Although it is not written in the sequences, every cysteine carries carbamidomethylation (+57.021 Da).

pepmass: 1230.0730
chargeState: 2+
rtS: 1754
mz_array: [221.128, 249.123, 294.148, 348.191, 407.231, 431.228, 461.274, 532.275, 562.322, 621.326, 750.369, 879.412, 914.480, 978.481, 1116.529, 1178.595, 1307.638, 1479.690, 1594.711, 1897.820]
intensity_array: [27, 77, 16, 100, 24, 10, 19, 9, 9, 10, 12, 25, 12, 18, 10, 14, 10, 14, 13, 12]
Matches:
1. TFVITTDSDGN(deam)ESIVEEDVLM(ox)K - very high, 98%
Molecular formula: C104H167N23O43S
Calculated monoisotopic mass: 2458.1309 Da
Matched intensity: 94%
Observed mass: 2458.131 Da
Residues the ladder does not order: T1-F2, T6-S8, G10-N11, S13-I14, D18-V19, M21-K22
Fragment ions: 221.13 is a2, 249.12 is b2, 294.15 is y2, 348.19 is b3, 407.23 is y3, 461.27 is b4, 562.32 is b5, 621.33 is y5, 750.37 is y6, 879.41 is y7, 914.48 is y8-CH4SO, 978.48 is y8, 1178.60 is y10, 1307.64 is y11, 1479.69 is y13, 1594.71 is y14, 1897.82 is y17

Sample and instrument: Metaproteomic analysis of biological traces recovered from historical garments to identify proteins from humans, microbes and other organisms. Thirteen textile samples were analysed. Sample conditions: material: biological traces on historical clothing; extract: SDS-PAGE single band, trypsin digest. Protein cleavage by trypsin. For these measurements the instrument was Orbitrap Astral.